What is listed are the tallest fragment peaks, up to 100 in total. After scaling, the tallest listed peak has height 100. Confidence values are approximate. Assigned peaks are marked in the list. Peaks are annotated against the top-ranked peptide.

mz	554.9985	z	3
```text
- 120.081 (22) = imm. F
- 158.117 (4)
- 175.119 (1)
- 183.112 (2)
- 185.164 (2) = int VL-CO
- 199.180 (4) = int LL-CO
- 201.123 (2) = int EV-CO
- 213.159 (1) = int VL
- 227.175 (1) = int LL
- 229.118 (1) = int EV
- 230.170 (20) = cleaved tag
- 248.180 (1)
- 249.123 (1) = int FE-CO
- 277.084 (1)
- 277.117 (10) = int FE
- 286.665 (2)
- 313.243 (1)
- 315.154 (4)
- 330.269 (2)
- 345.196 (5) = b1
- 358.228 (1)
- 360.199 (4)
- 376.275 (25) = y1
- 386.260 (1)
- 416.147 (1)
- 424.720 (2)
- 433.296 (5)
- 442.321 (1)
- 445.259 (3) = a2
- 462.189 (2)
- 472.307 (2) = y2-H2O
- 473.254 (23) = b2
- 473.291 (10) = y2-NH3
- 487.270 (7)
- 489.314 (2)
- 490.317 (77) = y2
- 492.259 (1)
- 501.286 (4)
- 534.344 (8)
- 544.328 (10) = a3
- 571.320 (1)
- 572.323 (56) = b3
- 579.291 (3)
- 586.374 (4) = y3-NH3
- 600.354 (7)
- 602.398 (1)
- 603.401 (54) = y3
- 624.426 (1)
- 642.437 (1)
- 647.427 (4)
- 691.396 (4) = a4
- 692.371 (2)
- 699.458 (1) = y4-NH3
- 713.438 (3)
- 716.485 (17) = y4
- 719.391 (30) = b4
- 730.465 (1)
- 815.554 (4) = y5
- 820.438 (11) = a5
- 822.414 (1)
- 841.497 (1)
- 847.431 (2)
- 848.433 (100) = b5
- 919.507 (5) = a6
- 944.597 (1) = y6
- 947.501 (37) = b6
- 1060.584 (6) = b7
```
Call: (tmt)-DQVFEVLLNK(tmt) 99%
Mods: a TMT 6/10/11-plex tag on the N-terminus and a TMT 6/10/11-plex tag on K10
Matched intensity: 86%
Cleavages seen: 9 of 9
Source protein: Fatty acyl-CoA reductase (anon-WO0140519.58, Q9VG86)
Organism: Drosophila melanogaster
Neutral mass: 1661.974 Da
Residues the ladder does not order: none

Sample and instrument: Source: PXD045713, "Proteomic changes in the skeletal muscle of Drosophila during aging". Sample origin: Drosophila melanogaster. Sample conditions: run type: fraction series; strain: w1118; material: thorax (skeletal muscle), male; mixed conditions: age 1 week and 8 weeks; fraction: 1. Proteolysis was carried out with trypsin. Peptides were fragmented with HCD and the spectra were recorded on Orbitrap Fusion.